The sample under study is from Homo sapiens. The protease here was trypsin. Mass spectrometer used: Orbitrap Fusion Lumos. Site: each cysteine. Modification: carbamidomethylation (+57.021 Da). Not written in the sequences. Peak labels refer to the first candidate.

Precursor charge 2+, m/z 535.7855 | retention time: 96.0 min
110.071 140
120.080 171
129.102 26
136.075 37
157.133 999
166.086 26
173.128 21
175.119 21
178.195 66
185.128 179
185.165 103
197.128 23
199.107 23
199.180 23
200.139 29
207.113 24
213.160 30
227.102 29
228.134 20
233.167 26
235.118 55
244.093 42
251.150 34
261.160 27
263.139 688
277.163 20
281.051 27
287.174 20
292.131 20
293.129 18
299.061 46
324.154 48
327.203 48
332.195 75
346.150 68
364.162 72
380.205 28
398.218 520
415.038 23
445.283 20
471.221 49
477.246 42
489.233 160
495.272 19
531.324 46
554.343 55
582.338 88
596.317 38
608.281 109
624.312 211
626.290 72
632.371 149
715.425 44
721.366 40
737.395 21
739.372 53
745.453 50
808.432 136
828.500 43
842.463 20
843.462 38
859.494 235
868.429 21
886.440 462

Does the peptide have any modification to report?
The answer is no.

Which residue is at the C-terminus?
It is phenylalanine (F).

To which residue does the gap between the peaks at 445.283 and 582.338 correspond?
Observed 137.055, residue mass 137.059, matched to histidine (H).

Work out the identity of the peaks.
{"a2": 157.133, "y2": 263.139, "internal FLH": 398.218, "y7": 886.440, "b2": 185.128, "immonium F": 120.080, "y4": 489.233, "immonium H": 110.071, "b7": 808.432, "y5-H2O": 608.281, "b5": 582.338, "b3": 332.195, "y5": 626.290, "internal HPE": 364.162, "internal HPE-H2O": 346.150, "a5": 554.343, "internal HP": 235.118, "y6": 739.372, "y4-H2O": 471.221, "internal PEP": 324.154, "internal LHPE": 477.246, "y6-H2O": 721.366, "internal LH": 251.150, "internal PE": 227.102, "internal IF": 261.160, "y1": 166.086, "internal IF-CO": 233.167, "internal PE-CO": 199.107, "y7-H2O": 868.429, "b4": 445.283, "internal FLHP": 495.272}

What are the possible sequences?
AIFLHPEPF (prob. 98%)

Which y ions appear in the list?
y1, y2, y4, y5, y6 and y7.

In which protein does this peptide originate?
Long-chain-fatty-acid--CoA ligase 5 (ACSL5, Q9ULC5), residues 640 to 648 (other genes whose proteins hold it: 1).

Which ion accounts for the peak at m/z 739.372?
m/z 739.372 = y6; the last 6 residues (LHPEPF), charge 1+.

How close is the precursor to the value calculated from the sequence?
-3.0 ppm, based on a calculated m/z of 535.7871.